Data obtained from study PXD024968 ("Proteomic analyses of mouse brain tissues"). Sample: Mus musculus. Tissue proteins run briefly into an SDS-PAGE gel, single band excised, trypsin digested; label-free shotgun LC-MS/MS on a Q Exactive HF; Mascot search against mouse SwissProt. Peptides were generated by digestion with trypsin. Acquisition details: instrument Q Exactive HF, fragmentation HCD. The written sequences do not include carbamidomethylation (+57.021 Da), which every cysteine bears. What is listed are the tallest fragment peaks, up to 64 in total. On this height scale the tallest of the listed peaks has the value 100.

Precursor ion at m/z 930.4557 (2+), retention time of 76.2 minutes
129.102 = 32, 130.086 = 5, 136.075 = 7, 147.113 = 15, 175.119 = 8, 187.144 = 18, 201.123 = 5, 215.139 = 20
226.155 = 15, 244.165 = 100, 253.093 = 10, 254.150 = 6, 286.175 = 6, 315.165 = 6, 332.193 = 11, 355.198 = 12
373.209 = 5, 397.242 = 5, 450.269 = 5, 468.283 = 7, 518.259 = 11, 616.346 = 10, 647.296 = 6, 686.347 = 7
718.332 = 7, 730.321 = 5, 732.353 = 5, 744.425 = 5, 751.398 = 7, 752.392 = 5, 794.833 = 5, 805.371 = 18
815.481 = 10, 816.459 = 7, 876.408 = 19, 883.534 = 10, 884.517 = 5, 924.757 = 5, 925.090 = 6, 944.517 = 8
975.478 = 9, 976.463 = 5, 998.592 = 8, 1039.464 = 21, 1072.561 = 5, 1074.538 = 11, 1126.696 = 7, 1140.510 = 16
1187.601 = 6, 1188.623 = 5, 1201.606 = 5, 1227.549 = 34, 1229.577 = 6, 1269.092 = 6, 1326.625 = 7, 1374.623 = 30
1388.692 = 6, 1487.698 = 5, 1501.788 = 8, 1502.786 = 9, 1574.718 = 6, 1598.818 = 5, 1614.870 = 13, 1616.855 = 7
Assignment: TLASLFSTYASAEADGGAK, almost certain, 99%
PTMs: none
Theoretical neutral mass: 1858.8949 Da
Error: +1.1 ppm
Explained intensity: 46%
Bonds covered: 14 of 18
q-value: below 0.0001
Protein: Myosin-8 (Myh8, P13542)
Residues: 619-637
Taxon: Mus musculus
Measured neutral mass: 1858.897 Da
Annotation: y1 147.113, y4 332.193, y6 518.259, y7 647.296, y8 718.332, y9 805.371, y10 876.408, y11 1039.464, y12 1140.510, y13 1227.549, y14 1374.623, y15 1487.698, y16 1574.718, b2 215.139, b3 286.175, b4 373.209, y1-H2O 129.102, y1-NH3 130.086, y2-NH3 201.123, y4-NH3 315.165, b4-H2O 355.198, b5-H2O 468.283, a2 187.144, immonium Y 136.075